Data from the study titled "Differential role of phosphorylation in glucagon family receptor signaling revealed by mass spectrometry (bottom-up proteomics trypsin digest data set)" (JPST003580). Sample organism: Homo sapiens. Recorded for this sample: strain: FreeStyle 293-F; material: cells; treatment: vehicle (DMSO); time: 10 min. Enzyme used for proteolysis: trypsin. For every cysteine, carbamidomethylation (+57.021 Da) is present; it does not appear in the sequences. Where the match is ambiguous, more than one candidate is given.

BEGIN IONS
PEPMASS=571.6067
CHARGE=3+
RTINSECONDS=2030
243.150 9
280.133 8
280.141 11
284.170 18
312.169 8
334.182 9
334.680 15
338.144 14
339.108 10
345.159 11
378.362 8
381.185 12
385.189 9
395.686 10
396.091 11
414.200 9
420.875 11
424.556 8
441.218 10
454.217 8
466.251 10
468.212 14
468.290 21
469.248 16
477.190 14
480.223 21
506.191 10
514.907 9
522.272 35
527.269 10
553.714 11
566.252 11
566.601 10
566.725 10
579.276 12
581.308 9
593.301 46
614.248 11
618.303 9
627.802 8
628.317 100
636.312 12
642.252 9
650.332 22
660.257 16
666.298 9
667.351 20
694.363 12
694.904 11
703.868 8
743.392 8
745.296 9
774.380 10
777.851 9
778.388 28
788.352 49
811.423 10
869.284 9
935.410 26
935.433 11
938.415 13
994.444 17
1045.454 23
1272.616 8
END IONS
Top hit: AAHEALGQFCCALHK (prob. 0.99)
Mods: only the fixed ones | Formula: C73H113N23O21S2 | Calculated monoisotopic mass: 1711.7923 Da | Mass error: +3.5 ppm | Bonds covered: 9 of 14 | Organism: Homo sapiens | Neutral mass: 1711.798 Da
Fragment annotation:
mz,ion
628.317,y5+
788.352,y6+
593.301,b6+
778.388,b8+
650.332,b7+
468.290,y4+
480.223,b5+
284.170,y2+
468.212,y7++
338.144,internal AHE
381.185,b8-NH3++
935.433,y7+
614.248,b11-H2O++
280.141,b3+
345.159,internal CAL
454.217,b9-H2O++